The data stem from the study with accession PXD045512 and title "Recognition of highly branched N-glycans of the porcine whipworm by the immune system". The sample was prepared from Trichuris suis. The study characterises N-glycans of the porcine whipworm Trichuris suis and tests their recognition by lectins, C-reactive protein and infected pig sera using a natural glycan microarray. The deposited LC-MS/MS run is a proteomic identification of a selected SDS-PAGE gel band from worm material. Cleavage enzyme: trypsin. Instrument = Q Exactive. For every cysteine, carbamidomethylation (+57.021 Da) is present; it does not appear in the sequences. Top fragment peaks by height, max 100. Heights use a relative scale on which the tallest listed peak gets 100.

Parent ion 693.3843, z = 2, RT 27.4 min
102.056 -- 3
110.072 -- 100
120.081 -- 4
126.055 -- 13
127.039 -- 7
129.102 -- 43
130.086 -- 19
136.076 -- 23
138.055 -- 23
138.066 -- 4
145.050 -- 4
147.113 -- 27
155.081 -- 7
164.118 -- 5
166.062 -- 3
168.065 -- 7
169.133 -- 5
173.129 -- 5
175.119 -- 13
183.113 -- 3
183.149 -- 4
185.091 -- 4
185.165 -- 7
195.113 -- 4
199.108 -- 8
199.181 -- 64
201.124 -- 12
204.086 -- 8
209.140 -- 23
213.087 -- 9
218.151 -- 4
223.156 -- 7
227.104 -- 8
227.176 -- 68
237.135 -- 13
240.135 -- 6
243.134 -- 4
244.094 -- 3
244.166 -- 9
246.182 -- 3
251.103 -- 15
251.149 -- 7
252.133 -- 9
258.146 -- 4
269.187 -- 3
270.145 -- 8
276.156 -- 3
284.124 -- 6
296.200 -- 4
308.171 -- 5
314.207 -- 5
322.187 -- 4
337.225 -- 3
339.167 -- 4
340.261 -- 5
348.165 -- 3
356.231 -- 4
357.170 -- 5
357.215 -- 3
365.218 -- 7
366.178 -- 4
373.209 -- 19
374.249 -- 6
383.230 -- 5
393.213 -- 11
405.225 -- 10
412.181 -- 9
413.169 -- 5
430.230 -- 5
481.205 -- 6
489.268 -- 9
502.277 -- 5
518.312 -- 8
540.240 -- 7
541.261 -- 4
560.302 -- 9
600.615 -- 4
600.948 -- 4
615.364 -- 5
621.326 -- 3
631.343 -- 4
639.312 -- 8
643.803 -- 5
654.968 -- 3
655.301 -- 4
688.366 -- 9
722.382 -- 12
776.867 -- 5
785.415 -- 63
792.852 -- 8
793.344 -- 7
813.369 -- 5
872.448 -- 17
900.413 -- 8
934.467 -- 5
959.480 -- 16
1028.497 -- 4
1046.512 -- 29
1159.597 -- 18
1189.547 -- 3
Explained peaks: 129.102 is y1-H2O, 130.086 is y1-NH3, 147.113 is y1, 199.181 is a2, 227.176 is b2, 246.182 is y2, 296.200 is LLS-H2O internal, 314.207 is LLS internal, 340.261 is b3, 356.231 is y3-H2O, 357.215 is y3-NH3, 393.213 is y8 2+, 412.181 is PGAAD internal, 489.268 is y4, 540.240 is PGAADQ internal, 560.302 is y5, 631.343 is y6, 688.366 is y7, 785.415 is y8, 872.448 is y9, 959.480 is y10, 1028.497 is y11-H2O, 1046.512 is y11, 1159.597 is y12
Possible peptides:
1. ILLSSSPGAADQVK (very high, 99%)
Modifications: none | Molecular formula: C60H104N16O21 | Calculated mass: 1384.7562 Da | Bond coverage: 11 of 13 | Order not fixed by the main ion series: D11-Q12